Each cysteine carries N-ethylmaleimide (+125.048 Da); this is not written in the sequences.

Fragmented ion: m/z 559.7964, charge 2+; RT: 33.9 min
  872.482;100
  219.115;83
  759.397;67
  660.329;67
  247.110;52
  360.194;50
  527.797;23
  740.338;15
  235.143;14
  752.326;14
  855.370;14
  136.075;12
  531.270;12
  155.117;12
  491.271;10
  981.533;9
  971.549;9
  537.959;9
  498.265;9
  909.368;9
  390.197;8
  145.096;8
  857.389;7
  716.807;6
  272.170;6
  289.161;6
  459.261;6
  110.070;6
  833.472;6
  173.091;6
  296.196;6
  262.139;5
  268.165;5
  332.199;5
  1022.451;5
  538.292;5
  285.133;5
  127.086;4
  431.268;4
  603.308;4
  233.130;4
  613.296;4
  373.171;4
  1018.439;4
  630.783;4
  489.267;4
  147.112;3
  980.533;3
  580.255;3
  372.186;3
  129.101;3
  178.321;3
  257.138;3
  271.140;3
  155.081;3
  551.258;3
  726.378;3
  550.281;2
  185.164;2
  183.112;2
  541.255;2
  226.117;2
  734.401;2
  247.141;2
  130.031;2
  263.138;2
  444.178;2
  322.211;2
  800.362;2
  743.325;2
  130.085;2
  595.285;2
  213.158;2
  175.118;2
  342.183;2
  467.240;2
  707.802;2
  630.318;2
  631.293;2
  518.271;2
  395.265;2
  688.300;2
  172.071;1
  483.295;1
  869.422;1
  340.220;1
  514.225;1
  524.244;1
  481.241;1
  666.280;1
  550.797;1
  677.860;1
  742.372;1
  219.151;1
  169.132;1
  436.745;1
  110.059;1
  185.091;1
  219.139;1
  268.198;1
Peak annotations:
ion	m/z
y(1)	147.112
y(2)	262.139
y(3)	390.197
y(4)	489.267
y(5)	603.308
y(6)	660.329
y(7)	759.397
y(8)	872.482
y(8)²⁺	436.745
y(9)	971.549
b(2)	247.110
b(3)	360.194
b(4)	459.261
y(1)-H2O	129.101
y(1)-NH3	130.085
y(3)-H2O	372.186
y(3)-NH3	373.171
y(7)-NH3	742.372
b(2)-CH4SO	183.112
b(3)-CH4SO	296.196
b(3)-H2O	342.183
b(4)-CH4SO	395.265
b(6)-NH3	613.296
a(2)	219.115
a(3)	332.199
a(4)	431.268
parent-CH4SO²⁺	527.797
internal-GN	172.071
internal-VL-CO	185.164
internal-VL	213.158
internal-VGN	271.140
Potential peptides:
1. M(+15.99)VLVGNVQDK 99%
Mods: oxidation on M1
Chemical formula: C47H83N13O16S
Matched intensity: 64%
Backbone bonds with an ion: 9 of 9
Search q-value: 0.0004
Order not fixed by the main ion series: none

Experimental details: Species listed for the study: Yarrowia lipolytica and Rhodotorula toruloides. Recorded for this sample: strain: IFO0880; material: cells; method: label-free data-dependent acquisition, Orbitrap Fusion Lumos. The digesting enzyme was trypsin. Peptides were fragmented with HCD.